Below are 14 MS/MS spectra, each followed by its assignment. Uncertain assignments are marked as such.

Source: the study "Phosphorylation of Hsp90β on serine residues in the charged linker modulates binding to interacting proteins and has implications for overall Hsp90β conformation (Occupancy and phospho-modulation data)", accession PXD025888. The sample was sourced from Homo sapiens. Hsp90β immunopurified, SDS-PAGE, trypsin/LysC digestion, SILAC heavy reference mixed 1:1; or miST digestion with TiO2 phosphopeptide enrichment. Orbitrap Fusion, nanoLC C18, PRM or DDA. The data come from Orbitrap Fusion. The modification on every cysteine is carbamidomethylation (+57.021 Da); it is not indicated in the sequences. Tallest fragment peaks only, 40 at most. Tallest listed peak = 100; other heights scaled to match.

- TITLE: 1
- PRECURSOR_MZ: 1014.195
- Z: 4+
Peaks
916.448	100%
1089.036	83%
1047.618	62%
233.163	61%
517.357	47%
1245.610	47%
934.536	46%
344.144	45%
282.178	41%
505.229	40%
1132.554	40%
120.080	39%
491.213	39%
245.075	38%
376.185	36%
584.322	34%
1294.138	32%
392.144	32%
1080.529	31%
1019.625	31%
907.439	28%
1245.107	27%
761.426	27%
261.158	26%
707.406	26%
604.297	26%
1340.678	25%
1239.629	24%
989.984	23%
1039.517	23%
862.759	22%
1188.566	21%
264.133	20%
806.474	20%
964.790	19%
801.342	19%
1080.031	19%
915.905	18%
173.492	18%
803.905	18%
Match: no peptide assigned

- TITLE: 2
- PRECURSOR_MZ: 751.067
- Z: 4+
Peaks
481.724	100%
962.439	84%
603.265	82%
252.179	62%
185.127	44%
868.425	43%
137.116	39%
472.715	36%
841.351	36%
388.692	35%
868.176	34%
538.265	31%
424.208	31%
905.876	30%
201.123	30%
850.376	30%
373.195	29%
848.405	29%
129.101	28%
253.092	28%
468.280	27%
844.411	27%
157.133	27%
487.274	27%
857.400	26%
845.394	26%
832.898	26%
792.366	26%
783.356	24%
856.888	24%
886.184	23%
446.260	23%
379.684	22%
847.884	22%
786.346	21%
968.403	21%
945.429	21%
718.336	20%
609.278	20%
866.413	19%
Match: not identified

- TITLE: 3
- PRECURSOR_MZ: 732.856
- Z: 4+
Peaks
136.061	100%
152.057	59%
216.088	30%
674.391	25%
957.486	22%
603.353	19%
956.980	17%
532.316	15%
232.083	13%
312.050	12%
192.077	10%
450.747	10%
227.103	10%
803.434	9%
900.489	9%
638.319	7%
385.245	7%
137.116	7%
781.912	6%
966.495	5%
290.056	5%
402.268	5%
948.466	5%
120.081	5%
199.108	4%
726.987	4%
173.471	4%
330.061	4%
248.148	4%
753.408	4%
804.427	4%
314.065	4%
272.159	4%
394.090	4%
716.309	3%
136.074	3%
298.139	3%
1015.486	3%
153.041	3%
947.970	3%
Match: unknown

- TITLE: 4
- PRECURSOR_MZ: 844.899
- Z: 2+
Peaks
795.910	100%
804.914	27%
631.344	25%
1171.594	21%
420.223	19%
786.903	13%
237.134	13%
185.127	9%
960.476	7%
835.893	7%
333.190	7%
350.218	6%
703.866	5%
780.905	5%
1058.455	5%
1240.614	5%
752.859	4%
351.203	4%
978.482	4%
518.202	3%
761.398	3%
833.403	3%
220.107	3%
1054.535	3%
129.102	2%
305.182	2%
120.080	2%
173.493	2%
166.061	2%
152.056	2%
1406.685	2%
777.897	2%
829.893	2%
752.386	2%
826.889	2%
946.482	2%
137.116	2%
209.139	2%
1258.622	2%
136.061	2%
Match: S[Phospho]PR[Label:13C(6)15N(4)]SPQLSDFGLER[Label:13C(6)15N(4)]
Match confidence: favoured, 80%
Next best: SPR[Label:13C(6)15N(4)]S[Phospho]PQLSDFGLER[Label:13C(6)15N(4)] [outside chance, 20%]
The peaks do not settle the modification site.
Fragment matches for the first candidate: 795.910 = precursor-H3PO4++, 631.344 = y5+, 1171.594 = y10+, 420.223 = b4-H3PO4+, 185.127 = y1+, 960.476 = b9-H3PO4+, 835.893 = precursor-H2O++, 333.190 = b3-H3PO4+, 1058.455 = b9+, 1240.614 = y11-H2O+, 351.203 = PR[Label:13C(6)15N(4)]S internal, 518.202 = b4+, 761.398 = y13++, 833.403 = y7+, 120.080 = imm. F, 1406.685 = b13-H3PO4+, 752.386 = y13-H2O++, 946.482 = y8+, 1258.622 = y11+

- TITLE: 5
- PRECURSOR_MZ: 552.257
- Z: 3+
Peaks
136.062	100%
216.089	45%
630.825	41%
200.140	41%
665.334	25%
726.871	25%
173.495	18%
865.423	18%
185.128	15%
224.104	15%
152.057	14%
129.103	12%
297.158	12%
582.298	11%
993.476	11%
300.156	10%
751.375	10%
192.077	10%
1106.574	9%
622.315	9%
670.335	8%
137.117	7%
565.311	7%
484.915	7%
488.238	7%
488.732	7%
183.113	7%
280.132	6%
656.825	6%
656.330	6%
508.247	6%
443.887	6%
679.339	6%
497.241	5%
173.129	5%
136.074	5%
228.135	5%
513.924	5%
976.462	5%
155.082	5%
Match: NIS[Phospho]PGLQNGEK[Label:13C(6)15N(2)]EDR[Label:13C(6)15N(4)]
Match confidence: secure, 99%
Explained intensity: 44%
Order not shown by the fragments: N1-I2, G9-E10, K11-E12
Fragment matches: 630.825 = y11++, 200.140 = a2+, 665.334 = y12-H3PO4++, 865.423 = y7+, 185.128 = y1+, 297.158 = b3-H3PO4+, 582.298 = y10++, 993.476 = y8+, 300.156 = y2+, 751.375 = y6+, 1106.574 = y9+, 622.315 = y11-NH3++, 565.311 = y4+, 488.238 = y8-H2O++, 488.732 = y8-NH3++, 497.241 = y8++, 228.135 = b2+, 976.462 = y8-NH3+, 155.082 = PG internal

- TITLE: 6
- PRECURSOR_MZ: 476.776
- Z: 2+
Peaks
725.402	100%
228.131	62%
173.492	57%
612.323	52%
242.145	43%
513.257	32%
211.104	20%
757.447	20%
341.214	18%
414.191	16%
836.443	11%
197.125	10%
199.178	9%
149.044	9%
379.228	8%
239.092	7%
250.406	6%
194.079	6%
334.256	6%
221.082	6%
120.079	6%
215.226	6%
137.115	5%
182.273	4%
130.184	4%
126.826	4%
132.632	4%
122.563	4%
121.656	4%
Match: VQLVVGDGR[Label:13C(6)15N(4)]
Match confidence: secure, 99%
Explained intensity: 66%
Order not shown by the fragments: V1-Q2, G6-D7, G8-R9
Fragment matches: 725.402 = y7+, 228.131 = b2+, 612.323 = y6+, 242.145 = y2+, 513.257 = y5+, 211.104 = b2-NH3+, 341.214 = b3+, 414.191 = y4+, 836.443 = y8-NH3+

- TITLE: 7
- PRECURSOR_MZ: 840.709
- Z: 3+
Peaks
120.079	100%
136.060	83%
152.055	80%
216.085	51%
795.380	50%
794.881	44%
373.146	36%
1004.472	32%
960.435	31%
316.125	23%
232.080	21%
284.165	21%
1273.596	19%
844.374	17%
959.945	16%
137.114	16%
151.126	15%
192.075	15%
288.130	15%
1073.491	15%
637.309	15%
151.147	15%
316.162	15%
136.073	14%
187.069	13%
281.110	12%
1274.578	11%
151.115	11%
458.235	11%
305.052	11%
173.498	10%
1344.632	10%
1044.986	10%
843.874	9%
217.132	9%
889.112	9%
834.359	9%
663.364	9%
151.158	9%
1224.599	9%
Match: EGFGLSENPFASLS[Phospho]PDEQK[Label:13C(6)15N(2)]DEK[Label:13C(6)15N(2)]
Match confidence: probable, 95%
Explained intensity: 56%
Order not shown by the fragments: E1-G2, F3-N8, P9-S14, P15-E17, Q18-D20, E21-K22
Fragment matches: 120.079 = imm. F, 795.380 = y14-H3PO4++ 13C, 794.881 = y14-H3PO4++, 373.146 = b4-H2O+, 1004.472 = y8+, 960.435 = y17-H3PO4++ 13C, 316.125 = b3-H2O+, 284.165 = y2+, 1273.596 = y11-H3PO4+, 844.374 = y14++ 13C, 959.945 = y17-H3PO4++, 137.114 = y1-H2O+, 1073.491 = y9-H3PO4+, 637.309 = y11-H3PO4++, 316.162 = PFA internal, 187.069 = b2+, 1274.578 = y11-H3PO4+ 13C, 1344.632 = y12-H3PO4+, 1044.986 = y19-H3PO4++, 843.874 = y14++, 834.359 = b8+, 663.364 = y5+

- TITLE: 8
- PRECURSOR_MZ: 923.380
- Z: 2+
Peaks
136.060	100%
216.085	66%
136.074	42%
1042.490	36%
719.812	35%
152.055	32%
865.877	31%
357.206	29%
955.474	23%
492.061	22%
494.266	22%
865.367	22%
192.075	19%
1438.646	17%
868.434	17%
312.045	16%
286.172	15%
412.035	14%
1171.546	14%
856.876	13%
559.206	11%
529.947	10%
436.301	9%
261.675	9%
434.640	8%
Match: not identified

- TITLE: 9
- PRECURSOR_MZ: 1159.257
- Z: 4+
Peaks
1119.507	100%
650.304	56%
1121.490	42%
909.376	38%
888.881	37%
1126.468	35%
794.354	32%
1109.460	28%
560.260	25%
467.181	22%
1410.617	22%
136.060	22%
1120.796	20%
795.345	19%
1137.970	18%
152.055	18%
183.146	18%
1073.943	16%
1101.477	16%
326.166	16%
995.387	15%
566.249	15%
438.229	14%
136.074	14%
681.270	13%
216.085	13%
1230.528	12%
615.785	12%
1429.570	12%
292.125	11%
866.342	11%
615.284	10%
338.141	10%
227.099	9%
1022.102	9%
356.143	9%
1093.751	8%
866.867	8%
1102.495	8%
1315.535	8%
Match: no peptide assigned

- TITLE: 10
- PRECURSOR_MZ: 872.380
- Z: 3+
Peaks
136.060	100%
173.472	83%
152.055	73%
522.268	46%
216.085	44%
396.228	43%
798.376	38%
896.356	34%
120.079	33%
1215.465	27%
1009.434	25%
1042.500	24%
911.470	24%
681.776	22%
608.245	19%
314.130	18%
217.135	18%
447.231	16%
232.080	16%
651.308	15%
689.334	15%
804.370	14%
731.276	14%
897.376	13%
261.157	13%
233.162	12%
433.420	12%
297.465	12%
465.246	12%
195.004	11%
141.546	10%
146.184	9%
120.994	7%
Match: no confident match

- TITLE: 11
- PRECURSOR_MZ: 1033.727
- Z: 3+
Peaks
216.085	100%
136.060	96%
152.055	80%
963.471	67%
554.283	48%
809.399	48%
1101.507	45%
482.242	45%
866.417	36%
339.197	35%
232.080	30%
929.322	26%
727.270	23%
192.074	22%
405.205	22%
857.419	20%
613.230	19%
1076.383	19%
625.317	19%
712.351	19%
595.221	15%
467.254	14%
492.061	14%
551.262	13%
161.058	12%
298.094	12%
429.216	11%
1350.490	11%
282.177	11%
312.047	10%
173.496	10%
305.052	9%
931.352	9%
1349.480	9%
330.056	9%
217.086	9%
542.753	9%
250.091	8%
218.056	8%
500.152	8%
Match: HCDSINSDFGSESGGCGDSS[Phospho]PGPSASQGPR[Label:13C(6)15N(4)]
Match confidence: uncertain, 55%
Next best: HCDSINSDFGSESGGCGDS[Phospho]SPGPSASQGPR[Label:13C(6)15N(4)] [outside chance, 25%]; HCDSINSDFGSES[Phospho]GGCGDSSPGPSASQGPR[Label:13C(6)15N(4)] [outside chance, 10%]
The peaks do not settle the modification site.
Fragment matches for the first candidate: 963.471 = y10+, 554.283 = y5+, 809.399 = y8+, 482.242 = y10++, 866.417 = y9+, 339.197 = y3+, 929.322 = b8+, 727.270 = b6+, 405.205 = y8++, 613.230 = b5+, 1076.383 = b9+, 625.317 = y6+, 712.351 = y7+, 595.221 = b5-H2O+, 467.254 = y4+, 298.094 = b2+, 1350.490 = b12+ 13C, 282.177 = y2+, 931.352 = y19-H2O++, 1349.480 = b12+, 218.056 = GC internal, 500.152 = b4+

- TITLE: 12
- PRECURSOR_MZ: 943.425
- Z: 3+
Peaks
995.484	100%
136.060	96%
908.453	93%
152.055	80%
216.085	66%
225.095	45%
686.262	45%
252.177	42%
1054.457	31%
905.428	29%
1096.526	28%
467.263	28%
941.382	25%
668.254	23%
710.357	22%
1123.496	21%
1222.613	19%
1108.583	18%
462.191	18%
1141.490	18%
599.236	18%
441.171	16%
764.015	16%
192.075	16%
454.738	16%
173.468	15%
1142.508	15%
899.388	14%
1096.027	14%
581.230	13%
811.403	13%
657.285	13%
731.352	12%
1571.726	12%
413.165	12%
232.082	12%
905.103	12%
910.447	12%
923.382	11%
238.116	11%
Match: SHSESASPSALSSS[Phospho]PNNLSPTGWSQPK[Label:13C(6)15N(2)]
Match confidence: favoured, 80%
Next best: SHSESASPSALSS[Phospho]SPNNLSPTGWSQPK[Label:13C(6)15N(2)] [outside chance, 15%]
The peaks do not settle the modification site.
Fragment matches for the first candidate: 995.484 = y9+, 908.453 = y8+, 225.095 = b2+, 686.262 = b7+, 252.177 = y2+, 1054.457 = b11+, 467.263 = y4+, 941.382 = b10+, 668.254 = b7-H2O+, 710.357 = y6+, 1123.496 = b12-H2O+, 1222.613 = y11+, 1108.583 = y10+, 462.191 = b10-H2O++, 1141.490 = b12+, 599.236 = b6+, 441.171 = b4+, 454.738 = y8++, 1142.508 = y22-NH3++, 581.230 = b6-H2O+, 811.403 = y7+, 657.285 = PTGWSQ internal, 413.165 = a4+, 923.382 = b10-H2O+

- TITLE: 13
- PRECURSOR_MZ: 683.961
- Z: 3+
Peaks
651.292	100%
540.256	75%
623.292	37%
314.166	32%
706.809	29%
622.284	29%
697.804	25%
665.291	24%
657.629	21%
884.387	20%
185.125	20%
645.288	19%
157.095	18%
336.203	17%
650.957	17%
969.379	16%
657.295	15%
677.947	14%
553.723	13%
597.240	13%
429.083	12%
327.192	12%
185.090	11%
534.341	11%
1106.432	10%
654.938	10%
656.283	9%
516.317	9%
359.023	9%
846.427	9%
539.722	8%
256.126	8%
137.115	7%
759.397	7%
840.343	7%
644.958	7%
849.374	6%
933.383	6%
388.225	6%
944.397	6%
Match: SPAECR[Label:13C(6)15N(4)]EEHSK[Label:13C(6)15N(2)]T[Phospho]PEER[Label:13C(6)15N(4)]
Match confidence: secure, 99%
Explained intensity: 67%
Order not shown by the fragments: E4-E7, P13-E14
Fragment matches: 651.292 = precursor-H3PO4+++, 540.256 = y4+, 623.292 = y5-H3PO4+, 314.166 = y2+, 706.809 = b12-H3PO4++, 665.291 = b11++, 884.387 = b15-H3PO4++, 185.125 = y1+, 157.095 = a2+, 969.379 = b8+, 677.947 = precursor-H2O+++, 553.723 = b9++, 597.240 = b10++, 185.090 = b2+, 1106.432 = b9+, 654.938 = y15+++, 656.283 = b11-H2O++, 846.427 = y7-H3PO4+, 256.126 = b3+, 759.397 = y6-H3PO4+, 840.343 = b7+, 944.397 = y7+

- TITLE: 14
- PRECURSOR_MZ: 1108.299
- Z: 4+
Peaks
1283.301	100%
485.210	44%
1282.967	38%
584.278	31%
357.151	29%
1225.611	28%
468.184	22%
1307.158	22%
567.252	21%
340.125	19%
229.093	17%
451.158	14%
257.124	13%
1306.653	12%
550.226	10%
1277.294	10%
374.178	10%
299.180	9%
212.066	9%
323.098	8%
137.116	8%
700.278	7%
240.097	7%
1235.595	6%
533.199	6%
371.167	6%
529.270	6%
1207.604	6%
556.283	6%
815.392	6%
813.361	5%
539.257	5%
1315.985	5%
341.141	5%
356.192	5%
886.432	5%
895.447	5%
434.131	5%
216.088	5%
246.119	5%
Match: unknown